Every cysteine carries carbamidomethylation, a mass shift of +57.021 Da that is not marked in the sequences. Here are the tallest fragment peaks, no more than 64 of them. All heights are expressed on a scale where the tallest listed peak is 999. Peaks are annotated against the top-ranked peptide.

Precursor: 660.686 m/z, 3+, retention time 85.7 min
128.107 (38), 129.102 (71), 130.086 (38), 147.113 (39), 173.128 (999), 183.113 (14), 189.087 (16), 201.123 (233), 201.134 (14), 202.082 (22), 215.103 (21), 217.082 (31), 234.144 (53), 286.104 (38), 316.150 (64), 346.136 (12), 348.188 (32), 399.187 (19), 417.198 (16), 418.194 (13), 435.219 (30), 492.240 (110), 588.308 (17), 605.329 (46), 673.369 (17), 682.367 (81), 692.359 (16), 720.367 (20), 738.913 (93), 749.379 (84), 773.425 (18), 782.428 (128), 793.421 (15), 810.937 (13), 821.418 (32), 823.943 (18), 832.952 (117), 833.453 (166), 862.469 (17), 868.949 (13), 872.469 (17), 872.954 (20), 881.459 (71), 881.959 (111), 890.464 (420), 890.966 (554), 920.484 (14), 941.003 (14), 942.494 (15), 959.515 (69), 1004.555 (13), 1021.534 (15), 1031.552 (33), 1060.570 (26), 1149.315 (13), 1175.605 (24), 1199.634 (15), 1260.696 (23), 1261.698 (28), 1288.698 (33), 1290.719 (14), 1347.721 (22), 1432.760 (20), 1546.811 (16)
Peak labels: y1+ = 147.113, y2+ = 234.144, y3+ = 348.188, y4+ = 435.219, y5+ = 492.240, y6+ = 605.329, y7+ = 692.359, y8+ = 749.379, y9+ = 862.469, y10+ = 959.515, y11+ = 1060.570, y13++ = 682.367, y14++ = 738.913, y15++ = 782.428, y16++ = 832.952, y17++ = 890.464, b2+ = 201.123, b3+ = 316.150, b4+ = 417.198, b8+ = 920.484, b9+ = 1021.534, b12+ = 1288.698, b15++ = 773.425, y1-H2O+ = 129.102, y1-NH3+ = 130.086, y4-NH3+ = 418.194, y10-NH3+ = 942.494, y12-NH3+ = 1199.634, y13-H2O++ = 673.369, y15-NH3+ = 1546.811, y16-H2O++ = 823.943, y17-H2O++ = 881.459, y17-NH3++ = 881.959, b2-H2O+ = 183.113, b4-H2O+ = 399.187, a2+ = 173.128, a12+ = 1260.696, int(TS) = 189.087, int(SN) = 202.082, int(VD) = 215.103, int(DT) = 217.082, int(GSNS) = 346.136, y16++ iso1 = 833.453, y17++ iso1 = 890.966, a12+ iso1 = 1261.698
Best match: TVDTSIFRTPLGSIGSNSK
Chance of being right: 99%
Formula: C85H142N24O30; Monoisotopic mass: 1979.0324 Da; Backbone bonds with an ion: 16 of 18; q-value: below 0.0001; Protein match: E3 SUMO-protein ligase RanBP2-like (LOC113492734, A0A7E5VD10); Position in protein: 2241-2259; Neutral mass: 1979.036 Da; Order not shown by the fragments: T1-V2, F7-R8

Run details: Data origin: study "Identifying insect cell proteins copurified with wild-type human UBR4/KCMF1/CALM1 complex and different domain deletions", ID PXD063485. Derived from Trichoplusia ni. Sample details: strain: High Five cells; material: purified recombinant human UBR4/KCMF1/CALM1 complex with copurified insect proteins; extract: HisTrap affinity and size-exclusion purification. Digestion protease: trypsin. Setup: Orbitrap Exploris 480, HCD.